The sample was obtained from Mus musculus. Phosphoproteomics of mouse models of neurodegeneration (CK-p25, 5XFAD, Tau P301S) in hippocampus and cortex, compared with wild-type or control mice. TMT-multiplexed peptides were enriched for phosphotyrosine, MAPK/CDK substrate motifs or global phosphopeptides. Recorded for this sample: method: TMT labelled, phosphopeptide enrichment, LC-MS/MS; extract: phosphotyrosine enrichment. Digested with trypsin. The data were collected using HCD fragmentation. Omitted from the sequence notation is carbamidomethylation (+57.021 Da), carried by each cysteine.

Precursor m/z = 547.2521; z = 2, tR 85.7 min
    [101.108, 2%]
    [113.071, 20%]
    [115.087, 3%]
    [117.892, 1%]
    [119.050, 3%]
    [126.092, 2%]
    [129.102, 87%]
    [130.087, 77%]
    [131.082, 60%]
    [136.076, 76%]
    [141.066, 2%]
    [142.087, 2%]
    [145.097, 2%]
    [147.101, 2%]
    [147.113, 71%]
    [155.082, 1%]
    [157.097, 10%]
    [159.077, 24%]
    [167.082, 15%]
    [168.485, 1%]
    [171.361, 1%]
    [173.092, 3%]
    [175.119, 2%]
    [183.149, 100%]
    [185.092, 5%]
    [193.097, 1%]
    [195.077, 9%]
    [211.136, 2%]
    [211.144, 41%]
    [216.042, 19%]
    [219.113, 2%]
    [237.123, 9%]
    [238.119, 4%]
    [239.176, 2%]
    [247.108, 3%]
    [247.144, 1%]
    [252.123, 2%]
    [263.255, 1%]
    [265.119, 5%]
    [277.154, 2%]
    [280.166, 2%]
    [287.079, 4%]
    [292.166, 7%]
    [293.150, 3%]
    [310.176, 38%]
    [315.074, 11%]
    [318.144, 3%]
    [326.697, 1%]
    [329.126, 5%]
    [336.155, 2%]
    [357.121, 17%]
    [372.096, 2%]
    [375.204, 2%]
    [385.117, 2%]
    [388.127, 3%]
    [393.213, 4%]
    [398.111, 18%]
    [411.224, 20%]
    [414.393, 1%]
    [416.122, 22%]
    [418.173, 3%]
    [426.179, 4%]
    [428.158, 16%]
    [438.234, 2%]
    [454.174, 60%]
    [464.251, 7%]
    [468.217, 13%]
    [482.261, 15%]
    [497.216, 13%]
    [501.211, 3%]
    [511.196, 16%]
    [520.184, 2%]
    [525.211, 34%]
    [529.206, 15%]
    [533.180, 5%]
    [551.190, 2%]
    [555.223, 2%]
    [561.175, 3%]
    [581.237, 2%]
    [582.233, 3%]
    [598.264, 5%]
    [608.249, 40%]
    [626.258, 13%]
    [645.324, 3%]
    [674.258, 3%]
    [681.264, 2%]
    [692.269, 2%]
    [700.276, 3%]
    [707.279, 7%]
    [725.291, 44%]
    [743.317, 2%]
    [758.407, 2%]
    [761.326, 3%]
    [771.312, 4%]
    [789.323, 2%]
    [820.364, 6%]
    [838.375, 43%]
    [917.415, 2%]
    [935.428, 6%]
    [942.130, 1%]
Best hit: ASPLY[Phospho]ATYK
How sure: high
Elemental formula: C48H73N10O17P; Precursor mass error: +0.3 ppm; Intensity explained: 84%; Backbone bonds with an ion: 7 of 8; Source protein: Brain-enriched guanylate kinase-associated protein (Begain, Q68EF6); Location: 472-480; Species: Mus musculus; Residues the ladder does not order: A1-S2
Explained peaks:
PL-CO internal	183.149
y1-H2O	129.102
y1-NH3	130.087
immonium Y	136.076
y1	147.113
a2	131.082
PLY[Phospho] internal	454.174
y5	725.291
y6	838.375
PL internal	211.144
y2	310.176
PLY[Phospho]A internal	525.211
b2	159.077
Y[Phospho]AT internal	416.122
y3	411.224
immonium Y(ph)	216.042
Y[Phospho]AT-H2O internal	398.111
LY[Phospho] internal	357.121
LY[Phospho]A internal	428.158
y4	482.261
LY[Phospho]AT internal	529.206
SP-H2O internal	167.082
PLY[Phospho]AT internal	626.258
y7++	468.217
Y[Phospho]A internal	315.074
SP-CO internal	157.097
TY-CO internal	237.123
y4-H2O	464.251
y2-H2O	292.166
y5-H2O	707.279
y6-H2O	820.364
y7	935.428
TY internal	265.119
SP internal	185.092
LY[Phospho]-CO internal	329.126
y3-H2O	393.213
Y[Phospho]A-CO internal	287.079
b3-H2O	238.119
TY-H2O internal	247.108
AT internal	173.092
ATY-H2O internal	318.144
y2-NH3	293.150
AT-CO internal	145.097
immonium K	101.108
ATY internal	336.155
PLY[Phospho]ATY internal	789.323
b2-H2O	141.066
y7-H2O	917.415
AT-H2O internal	155.082